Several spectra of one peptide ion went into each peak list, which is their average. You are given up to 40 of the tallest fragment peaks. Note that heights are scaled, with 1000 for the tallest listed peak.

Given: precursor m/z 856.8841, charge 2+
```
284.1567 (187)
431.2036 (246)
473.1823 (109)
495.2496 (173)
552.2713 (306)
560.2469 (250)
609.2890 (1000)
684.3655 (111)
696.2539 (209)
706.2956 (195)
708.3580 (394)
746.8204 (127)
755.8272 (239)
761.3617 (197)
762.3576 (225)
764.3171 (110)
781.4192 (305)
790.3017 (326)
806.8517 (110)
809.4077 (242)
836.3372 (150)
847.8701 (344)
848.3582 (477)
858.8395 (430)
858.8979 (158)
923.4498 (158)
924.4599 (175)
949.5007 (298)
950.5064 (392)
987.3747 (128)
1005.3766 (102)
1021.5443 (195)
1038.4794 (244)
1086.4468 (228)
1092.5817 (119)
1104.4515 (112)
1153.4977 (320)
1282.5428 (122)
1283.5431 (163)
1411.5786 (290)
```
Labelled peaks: [(284.1567, "b3-H2O"), (431.2036, "b4"), (473.1823, "int VEED"), (495.2496, "y4"), (552.2713, "y5"), (560.2469, "b5"), (609.2890, "y6"), (706.2956, "y13²⁺"), (708.3580, "y7"), (746.8204, "y14-H2O²⁺"), (755.8272, "y14²⁺"), (790.3017, "b7"), (809.4077, "y8"), (847.8701, "prec-H2O²⁺"), (848.3582, "prec-NH3²⁺"), (923.4498, "y9"), (924.4599, "y9+i"), (987.3747, "b9-H2O"), (1005.3766, "b9"), (1038.4794, "y10"), (1086.4468, "b10-H2O"), (1104.4515, "b10"), (1153.4977, "y11"), (1282.5428, "y12"), (1283.5431, "y12+i"), (1411.5786, "y13")]
Best candidate: TTVEEDDNTVGGGYQK
Confidence in the match: 99%
Not ruled out: n/a
Modifications: none; Theoretical neutral mass: 1711.7537 Da; Cleavages seen: 11 of 15; Stretches of unproven order: G13-K16

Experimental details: In terms of species, the sample is from Zea mays. Fragmentation = CID.